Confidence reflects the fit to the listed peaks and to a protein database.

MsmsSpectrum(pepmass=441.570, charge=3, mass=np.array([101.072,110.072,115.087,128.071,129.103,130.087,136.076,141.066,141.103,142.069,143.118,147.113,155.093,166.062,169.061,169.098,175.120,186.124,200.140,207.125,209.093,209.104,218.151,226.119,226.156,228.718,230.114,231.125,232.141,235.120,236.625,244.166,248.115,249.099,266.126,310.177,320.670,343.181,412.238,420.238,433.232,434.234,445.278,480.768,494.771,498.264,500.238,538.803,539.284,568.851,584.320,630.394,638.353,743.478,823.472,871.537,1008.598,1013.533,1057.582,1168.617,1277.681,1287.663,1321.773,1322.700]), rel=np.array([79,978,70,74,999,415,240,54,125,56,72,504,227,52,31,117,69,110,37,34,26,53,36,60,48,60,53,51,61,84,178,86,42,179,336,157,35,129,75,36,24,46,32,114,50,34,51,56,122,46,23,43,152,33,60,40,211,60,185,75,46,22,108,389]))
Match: HQPHK[Carbamidomethyl]VTQYK, fairly confident, 90%
Modifications: carbamidomethylation on K5
Theoretical neutral mass: 1321.6891 Da
Share of listed intensity explained: 70%
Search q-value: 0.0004
Species: Mus musculus
Residues whose order the peaks leave open: H1-Q2, T7-Q8
Marked peaks:
101.072  Imm-Q
110.072  Imm-H
129.103  y1-H2O
130.087  y1-NH3
136.076  Imm-Y
147.113  y1
207.125  int. PH-CO
226.119  int. QP
230.114  int. TQ
235.120  int. PH
248.115  b2-H2O
249.099  b2-NH3
266.126  b2
310.177  y2
343.181  b5 2+
412.238  y6 2+
420.238  int. PHK[Carbamidomethyl]
434.234  b7-H2O 2+
480.768  y7 2+
498.264  b8-H2O 2+
500.238  b4
539.284  y4
584.320  y9-H2O 2+
638.353  y5
823.472  y6
1013.533  b8
1057.582  y8
1168.617  y9-NH3
1322.700  parent

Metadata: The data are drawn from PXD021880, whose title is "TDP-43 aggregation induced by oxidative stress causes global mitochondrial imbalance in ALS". The sample was taken from Mus musculus. Tryptic digests of cells analysed on EASY-nLC 1000 coupled to Q Exactive HF, positive nanoESI, data-dependent top-20 HCD, MS1 120000 resolution, m/z 300-1800; searched with MaxQuant/Andromeda. Digest: trypsin. The instrument used was Q Exactive HF. The software merged each recognised isotope cluster into one peak at charge 1.